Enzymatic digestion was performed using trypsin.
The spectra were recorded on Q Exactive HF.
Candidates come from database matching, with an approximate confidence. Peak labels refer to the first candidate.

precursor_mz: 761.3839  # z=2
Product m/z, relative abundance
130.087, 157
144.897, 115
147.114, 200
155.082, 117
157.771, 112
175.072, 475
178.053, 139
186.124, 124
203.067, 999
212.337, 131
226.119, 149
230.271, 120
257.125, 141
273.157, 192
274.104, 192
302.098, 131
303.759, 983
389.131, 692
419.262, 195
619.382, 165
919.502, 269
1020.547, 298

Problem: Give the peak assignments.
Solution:
| m/z | ion |
|---|---|
| 147.114 | y_1 +K |
| 419.262 | y_4 +SGK |
| 619.382 | y_6 +SL |
| 919.502 | y_8 +WN |
| 1020.547 | y_9 +T |
| 203.067 | b_2 +SD |
| 274.104 | b_3 +A |
| 389.131 | b_4 +D |
| 130.087 | y_1-NH3 |
| 175.072 | a_2 |
| 186.124 | internal-GK |
| 273.157 | internal-SGK |
| 302.098 | internal-DAD |

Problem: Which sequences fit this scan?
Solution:
#1 SDADLTWNSLSGKK [0.99]

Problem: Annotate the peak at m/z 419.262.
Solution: Assignment for m/z 419.262: y_4, i.e. the last 4 residues (SGKK), charge 1+.